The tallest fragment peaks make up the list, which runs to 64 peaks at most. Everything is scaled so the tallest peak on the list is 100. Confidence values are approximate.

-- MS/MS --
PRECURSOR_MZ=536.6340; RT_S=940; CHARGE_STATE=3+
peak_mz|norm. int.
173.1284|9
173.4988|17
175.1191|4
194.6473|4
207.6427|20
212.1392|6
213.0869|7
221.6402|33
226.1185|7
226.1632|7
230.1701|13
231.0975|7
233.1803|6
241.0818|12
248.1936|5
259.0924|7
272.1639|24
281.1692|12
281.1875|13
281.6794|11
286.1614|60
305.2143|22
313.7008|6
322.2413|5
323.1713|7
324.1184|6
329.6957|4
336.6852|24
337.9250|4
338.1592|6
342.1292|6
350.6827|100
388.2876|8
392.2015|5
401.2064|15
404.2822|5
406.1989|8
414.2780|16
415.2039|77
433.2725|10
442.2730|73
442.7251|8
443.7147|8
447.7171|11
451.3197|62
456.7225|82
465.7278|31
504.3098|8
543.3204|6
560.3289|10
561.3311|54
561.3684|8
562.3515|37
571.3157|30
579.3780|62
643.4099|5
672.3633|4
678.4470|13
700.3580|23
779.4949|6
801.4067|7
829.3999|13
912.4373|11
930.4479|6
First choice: [+304.2071]-HEEETVQK[+304.2071] (confident, 99%)
Mods: a TMTpro tag on the N-terminus and a TMTpro tag on K8 | Theoretical neutral mass: 1606.8812 Da | Mass error: -0.6 ppm | Bonds covered: 7 of 7 | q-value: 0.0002 | Protein: Rab3 GTPase-activating protein non-catalytic subunit (Rab3gap2, Q5U1Z0) | Species: Rattus norvegicus | Precursor neutral mass: 1606.880 Da | Residues whose order the peaks leave open: none
Peak assignments: 350.6827 -> b3^2+; 456.7225 -> b5-H2O^2+; 415.2039 -> b4^2+; 442.2730 -> b1; 579.3780 -> y2; 451.3197 -> y1; 286.1614 -> b2^2+; 562.3515 -> y2-NH3; 221.6402 -> b1^2+; 465.7278 -> b5^2+; 571.3157 -> b2; 700.3580 -> b3; 305.2143 -> intact tag; 414.2780 -> a1; 678.4470 -> y3; 829.3999 -> b4; 241.0818 -> int. EE-H2O; 281.6794 -> y2-NH3^2+; 912.4373 -> b5-H2O; 561.3684 -> y2-H2O; 406.1989 -> b4-H2O^2+; 259.0924 -> int. EE; 231.0975 -> int. ET; 801.4067 -> a4; 213.0869 -> int. ET-H2O; 226.1632 -> y1^2+; 543.3204 -> a2; 779.4949 -> y4; 930.4479 -> b5; 672.3633 -> a3

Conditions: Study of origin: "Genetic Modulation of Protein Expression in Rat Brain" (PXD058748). Species: Rattus norvegicus. enzyme=trypsin. The measurements used Orbitrap Fusion as the mass spectrometer and HCD for fragmentation.